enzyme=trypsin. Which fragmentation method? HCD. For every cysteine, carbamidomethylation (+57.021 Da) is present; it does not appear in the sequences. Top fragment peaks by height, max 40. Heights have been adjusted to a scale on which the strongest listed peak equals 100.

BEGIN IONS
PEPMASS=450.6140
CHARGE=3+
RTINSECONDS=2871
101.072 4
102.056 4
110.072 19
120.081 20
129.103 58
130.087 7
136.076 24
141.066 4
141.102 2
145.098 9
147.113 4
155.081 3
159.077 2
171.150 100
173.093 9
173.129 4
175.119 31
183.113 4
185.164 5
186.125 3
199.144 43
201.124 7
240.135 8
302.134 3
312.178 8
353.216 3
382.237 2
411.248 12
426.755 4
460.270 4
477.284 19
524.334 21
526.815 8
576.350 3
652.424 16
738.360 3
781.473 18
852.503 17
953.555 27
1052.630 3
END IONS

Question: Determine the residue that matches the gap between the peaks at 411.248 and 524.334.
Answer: The spacing of 113.086 matches leucine or isoleucine (L/I), whose residue mass is 113.084.

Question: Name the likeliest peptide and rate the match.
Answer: VVVVTAEKIVHR
Estimated confidence: 99%
Also possible: none

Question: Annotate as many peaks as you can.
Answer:
y1	175.119
y2	312.178
y3	411.248
y4	524.334
y5	652.424
y6	781.473
y7	852.503
y7^2	426.755
y8	953.555
y8^2	477.284
y9	1052.630
y9^2	526.815
y10^2	576.350
b2	199.144
y6-18^2	382.237
a2	171.150
int(TA-28)	145.098
int(TA-18)	155.081
int(TA)	173.093
int(VT-28)	173.129
int(VT-18)	183.113
int(VT)	201.124
int(TAE)	302.134
imm. E	102.056
imm. H	110.072

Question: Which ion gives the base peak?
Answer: m/z 171.150: a2, the first 2 residues (VV), charge 1+, minus CO.

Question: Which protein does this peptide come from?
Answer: Serine/threonine-protein phosphatase CPPED1 (CPPED1, Q9BRF8), residues 280 to 291.

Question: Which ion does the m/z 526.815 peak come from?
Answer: At m/z 526.815 the ion is y9^2, which denotes the last 9 residues (VTAEKIVHR), charge 2+.